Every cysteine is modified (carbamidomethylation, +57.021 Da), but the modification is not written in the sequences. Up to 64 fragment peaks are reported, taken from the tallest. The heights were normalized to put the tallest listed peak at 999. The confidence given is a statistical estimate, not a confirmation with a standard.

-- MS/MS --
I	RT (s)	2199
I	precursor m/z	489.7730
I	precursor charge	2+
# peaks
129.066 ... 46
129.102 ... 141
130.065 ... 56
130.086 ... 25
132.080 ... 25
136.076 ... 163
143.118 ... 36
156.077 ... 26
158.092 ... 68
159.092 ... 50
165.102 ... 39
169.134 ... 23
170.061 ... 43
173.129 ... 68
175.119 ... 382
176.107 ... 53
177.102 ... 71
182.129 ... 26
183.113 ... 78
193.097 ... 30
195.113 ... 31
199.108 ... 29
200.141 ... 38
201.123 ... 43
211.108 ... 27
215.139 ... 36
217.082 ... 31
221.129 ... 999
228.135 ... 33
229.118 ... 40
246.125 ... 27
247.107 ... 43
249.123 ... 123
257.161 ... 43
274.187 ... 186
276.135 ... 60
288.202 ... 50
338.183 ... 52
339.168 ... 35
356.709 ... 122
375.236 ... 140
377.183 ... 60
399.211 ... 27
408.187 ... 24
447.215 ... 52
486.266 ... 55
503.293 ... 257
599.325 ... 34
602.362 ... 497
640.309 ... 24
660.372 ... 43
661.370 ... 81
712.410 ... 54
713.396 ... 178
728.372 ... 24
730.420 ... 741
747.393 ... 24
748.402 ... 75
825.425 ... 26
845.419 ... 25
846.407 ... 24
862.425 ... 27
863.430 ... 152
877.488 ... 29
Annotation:
158.092: y1-NH3
173.129: internal-SI-CO
175.119: y1
183.113: internal-SI-H2O
200.141: internal-QV-CO
201.123: internal-SI
221.129: a2
228.135: internal-QV
249.123: b2
276.135: internal-FQ
288.202: y2
356.709: y6-H2O²⁺
375.236: y3
377.183: b3
486.266: y4-NH3
503.293: y4
602.362: y5
712.410: y6-H2O
713.396: y6-NH3
730.420: y6
877.488: y7
Putative peptide: TFQVQSIR
Probability correct: 99%
Competing matches: none close
PTMs: none | Formula: C43H71N13O13 | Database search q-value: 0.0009 | Source protein: Beta-crystallin A4 (CRYBA4, P53673) | Taxon: Homo sapiens | Observed mass: 977.531 Da | Termini: one end was not made by the enzyme | Stretches of unproven order: none

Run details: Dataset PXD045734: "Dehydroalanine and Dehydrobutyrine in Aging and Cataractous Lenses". organism=Homo sapiens. The study quantifies dehydroalanine and dehydrobutyrine modifications on human lens proteins as a function of donor age and age-related nuclear cataract. Lenses from donors of different age groups, with or without cataract, were dissected into regions and fractionated by solubility before label-free proteomics. Sample details: material: lens fiber cells; extract: urea-insoluble fraction; lens region: inner nucleus. The proteins underwent trypsin digestion. Precursors were fragmented using HCD; instrument: Q Exactive.